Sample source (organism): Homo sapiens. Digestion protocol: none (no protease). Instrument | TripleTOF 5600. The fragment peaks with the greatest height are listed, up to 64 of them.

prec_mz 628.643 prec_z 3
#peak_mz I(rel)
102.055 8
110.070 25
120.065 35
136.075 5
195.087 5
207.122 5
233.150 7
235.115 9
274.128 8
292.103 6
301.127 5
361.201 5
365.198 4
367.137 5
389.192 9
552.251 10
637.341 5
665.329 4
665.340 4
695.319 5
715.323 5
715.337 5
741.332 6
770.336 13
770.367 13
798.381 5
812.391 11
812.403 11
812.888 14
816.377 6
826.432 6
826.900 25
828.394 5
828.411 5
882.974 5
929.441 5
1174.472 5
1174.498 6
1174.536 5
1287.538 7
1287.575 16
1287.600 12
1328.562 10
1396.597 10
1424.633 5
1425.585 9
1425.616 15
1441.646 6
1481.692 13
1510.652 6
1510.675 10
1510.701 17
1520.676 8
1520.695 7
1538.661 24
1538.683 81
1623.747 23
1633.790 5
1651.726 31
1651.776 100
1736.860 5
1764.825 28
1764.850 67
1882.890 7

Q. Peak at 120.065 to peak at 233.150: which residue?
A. It works out to 113.085, which fits leucine or isoleucine (L/I) (residue mass 113.084).

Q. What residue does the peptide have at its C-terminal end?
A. Threonine [T].

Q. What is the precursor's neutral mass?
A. The value is 1882.907 Da, the product of (m/z − 1.00728) and 3.

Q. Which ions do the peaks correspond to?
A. y1 = 120.07; y2 = 233.15; b6 = 665.34; b7 = 828.41; b8 = 929.44; b11 = 1287.58; b12 = 1424.63; b13^2+ = 741.33; b14 = 1538.68; b15 = 1651.78; b16 = 1764.85; y1-H2O = 102.06; y15-H2O^2+ = 828.39; b14-H2O = 1520.68; a6 = 637.34; a14 = 1510.68; a16 = 1736.86; int. HG = 195.09; int. PH-CO = 207.12; int. PH = 235.12; int. HY = 301.13; int. HGGI = 365.20; int. GDHG = 367.14; int. PGPH = 389.19; int. PGPHY = 552.25; int. PGPHYY = 715.32; H immonium = 110.07; Y immonium = 136.08

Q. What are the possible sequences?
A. LPGPHYYTWGDHGGIIT, 99%

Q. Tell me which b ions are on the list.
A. b6, b7, b8, b11, b12, b13, b14, b15 and b16.